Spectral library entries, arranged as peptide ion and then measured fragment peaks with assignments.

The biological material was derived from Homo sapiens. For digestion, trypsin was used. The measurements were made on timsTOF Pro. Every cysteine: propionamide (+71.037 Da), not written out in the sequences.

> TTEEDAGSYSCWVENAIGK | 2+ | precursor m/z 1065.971
263.142 1
310.044 1
312.190 1
337.163 1
347.163 2
388.260 3 y4
420.212 1
443.185 2 b4-H2O
459.230 1
461.184 3 b4
475.171 1 int TEED
502.300 4 y5
546.213 1
558.211 3 b5-H2O
572.268 1
576.220 3 b5
611.229 4 int YSCW
613.326 1 y6-H2O
619.252 2
629.245 5 b6-H2O
631.344 12 y6
647.247 2 b6
648.260 2
660.878 1
662.350 1
670.292 2
686.265 2 b7-H2O
704.270 3 b7
711.227 1
715.316 1
724.337 1
730.407 4 y7
755.291 2
773.296 3 b8-H2O
791.309 7 b8
803.401 1
863.871 1
863.903 1
864.412 5
890.439 2
894.333 1
901.393 2
902.974 1
905.459 2
916.489 3 y8
918.348 1
934.370 1
937.386 2
943.961 1
954.373 3 b9
964.920 2 y17++
966.936 1
1013.004 1
1018.008 1
1026.537 1
1030.924 1
1032.968 2
1034.500 1
1041.409 2 b10
1043.016 1
1048.027 1
1049.450 1
1059.471 1
1090.529 1 y9
1092.530 1
1169.459 1
1177.565 15 y10
1230.643 1
1282.553 2
1341.637 2
1424.617 1
1429.637 1
1484.689 6 y13
1502.612 1
1555.691 1 y14
1790.903 2
2093.990 2
2111.985 7
2112.922 9
2128.933 91
2133.025 100
Assignment confidence: high

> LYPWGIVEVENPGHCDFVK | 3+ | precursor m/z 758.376
277.152 2 b2
284.140 2
340.157 2
371.199 2
405.228 3
426.253 2
430.848 2
453.249 5
472.222 2
498.297 2
500.287 2
512.273 3
517.704 2
532.294 2
544.755 4
560.774 2
564.284 2
565.848 2
576.351 2
581.275 2
583.316 2
586.313 4
588.795 3
593.155 2
605.291 2
615.298 2
627.634 2
650.341 2
650.658 2
654.359 3
658.311 3 y11++
661.320 3
669.022 2
670.303 4
682.321 3 y5
682.370 2
683.351 2
689.901 2
698.341 2
699.634 2
711.270 2
711.362 2
711.384 2
714.343 6
718.386 2
718.667 2
722.836 4 y12++
723.323 4
729.317 5
730.797 2
734.440 3
744.323 2
760.021 2
761.414 2
765.289 2
765.711 2
766.633 2
772.372 3 y13++
796.386 2 b14++
805.415 2
807.386 3
808.425 2
813.485 2
818.284 2
819.384 3 y6
825.353 2
831.466 3
842.914 2
849.425 2
851.353 2
857.418 4 y15++
858.413 8
875.489 2
877.396 2
898.454 2
905.479 15
906.480 21
906.504 3
909.464 2
912.463 3
917.907 2
926.438 2
941.948 2 y16-NH3++
946.479 5
950.453 5 y16++
955.455 3 y8-H2O
973.463 4 y8
973.467 3
998.984 13 y17++
1011.023 2
1012.478 2
1026.477 2
1216.541 2 y10
1640.711 3
1657.818 4
1827.993 5
1978.948 2 y17-H2O
1996.961 100 y17
2008.059 4
2189.207 2
Assignment confidence: high